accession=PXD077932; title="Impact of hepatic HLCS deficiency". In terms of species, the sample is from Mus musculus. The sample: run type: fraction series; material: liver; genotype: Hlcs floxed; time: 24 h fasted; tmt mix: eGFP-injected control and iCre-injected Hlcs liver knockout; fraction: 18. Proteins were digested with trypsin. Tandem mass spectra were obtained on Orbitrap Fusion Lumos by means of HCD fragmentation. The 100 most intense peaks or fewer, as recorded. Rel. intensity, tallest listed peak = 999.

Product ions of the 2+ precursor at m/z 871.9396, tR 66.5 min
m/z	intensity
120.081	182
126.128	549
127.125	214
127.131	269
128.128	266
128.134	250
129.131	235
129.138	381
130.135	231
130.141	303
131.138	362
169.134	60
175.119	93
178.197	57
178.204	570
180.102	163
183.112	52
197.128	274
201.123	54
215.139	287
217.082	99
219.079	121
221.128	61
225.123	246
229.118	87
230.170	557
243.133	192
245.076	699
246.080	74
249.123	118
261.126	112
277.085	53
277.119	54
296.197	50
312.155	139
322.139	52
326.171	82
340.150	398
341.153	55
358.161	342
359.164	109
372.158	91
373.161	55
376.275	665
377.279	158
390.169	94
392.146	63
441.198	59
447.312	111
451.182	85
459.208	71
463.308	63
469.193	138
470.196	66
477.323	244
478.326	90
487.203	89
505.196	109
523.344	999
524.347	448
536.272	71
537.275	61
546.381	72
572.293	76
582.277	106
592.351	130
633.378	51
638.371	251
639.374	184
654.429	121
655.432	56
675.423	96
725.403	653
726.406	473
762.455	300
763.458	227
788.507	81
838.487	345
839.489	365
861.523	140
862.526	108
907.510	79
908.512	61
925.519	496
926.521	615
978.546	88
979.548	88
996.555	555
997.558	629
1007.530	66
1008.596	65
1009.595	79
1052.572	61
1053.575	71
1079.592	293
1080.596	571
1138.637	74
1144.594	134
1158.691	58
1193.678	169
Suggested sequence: ELDELM[+15.9949]ASLSDFK[+229.1629] (confident)
Monoisotopic mass: 1741.8647 Da; Error: -0.0 ppm; Backbone bonds with an ion: 10 of 12; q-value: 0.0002; Precursor neutral mass: 1741.865 Da
Annotation:
y2	523.344
y1	376.275
y4	725.403
y7 M+1	997.558
tag ion	230.170
y7	996.555
tag reporter	126.128
y6	925.519
y4 M+1	726.406
y2 M+1	524.347
b3-H2O	340.150
tag reporter	129.138
y5 M+1	839.489
tag reporter	131.138
y5	838.487
b3	358.161
tag reporter	130.141
y8-CH4SO	1079.592
a2	215.139
tag reporter	127.131
tag reporter	128.128
y3	638.371
tag reporter	128.134
b2-H2O	225.123
tag reporter	129.131
tag reporter	130.135
tag reporter	127.125
b2	243.133
y3 M+1	639.374
immonium F	120.081
y1 M+1	377.279
b4-H2O	469.193
int(DELM[+15.9949])	505.196
b3 M+1	359.164
b5-H2O	582.277
int(ELM[+15.9949])	390.169
int(ELM[+15.9949]-H2O)	372.158
b4	487.203
y7-H2O	978.546
y7-H2O M+1	979.548
y6-H2O	907.510
a4	459.208
b4-H2O M+1	470.196
y6-H2O M+1	908.512
b3-H2O M+1	341.153